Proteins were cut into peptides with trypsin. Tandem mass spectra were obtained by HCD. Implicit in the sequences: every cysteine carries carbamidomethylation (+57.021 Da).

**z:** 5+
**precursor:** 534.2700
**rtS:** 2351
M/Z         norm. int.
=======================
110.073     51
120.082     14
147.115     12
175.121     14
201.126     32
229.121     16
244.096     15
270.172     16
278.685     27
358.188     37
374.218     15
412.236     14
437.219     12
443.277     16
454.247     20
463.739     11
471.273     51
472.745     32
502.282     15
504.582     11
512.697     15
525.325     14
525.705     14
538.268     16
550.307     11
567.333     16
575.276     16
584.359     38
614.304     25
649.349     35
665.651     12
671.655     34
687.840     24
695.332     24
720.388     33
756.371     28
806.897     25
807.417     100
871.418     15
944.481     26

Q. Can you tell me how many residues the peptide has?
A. Residues: 24.

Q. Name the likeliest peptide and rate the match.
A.
* NSRILAGDVETHAEMVHSAFQAQR 0.99

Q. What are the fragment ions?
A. 110.073 imm. H, 120.082 imm. F, 175.121 y1, 201.126 internal VE-CO, 229.121 internal VE, 244.096 internal AGD, 358.188 b3, 374.218 y3, 443.277 a4, 454.247 b4-NH3, 463.739 y8-H2O²⁺, 471.273 b4, 472.745 y8²⁺, 502.282 y4, 504.582 y13³⁺, 538.268 y14³⁺, 567.333 b5-NH3, 584.359 b5, 614.304 y16³⁺, 649.349 y5, 671.655 y18³⁺, 687.840 y12²⁺, 695.332 y19³⁺, 720.388 y6, 756.371 y13²⁺, 806.897 y14²⁺, 807.417 y7, 871.418 y15²⁺, 944.481 y8

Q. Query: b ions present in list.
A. b3, b4 and b5.

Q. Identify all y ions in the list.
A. y1, y3, y4, y5, y6, y7, y8, y12, y13, y14, y15, y16, y18 and y19.

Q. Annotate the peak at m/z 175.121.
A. m/z 175.121 = y1; the last residue (R), charge 1+.

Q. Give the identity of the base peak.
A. Identity of m/z 807.417: y7 - the last 7 residues (SAFQAQR), charge 1+.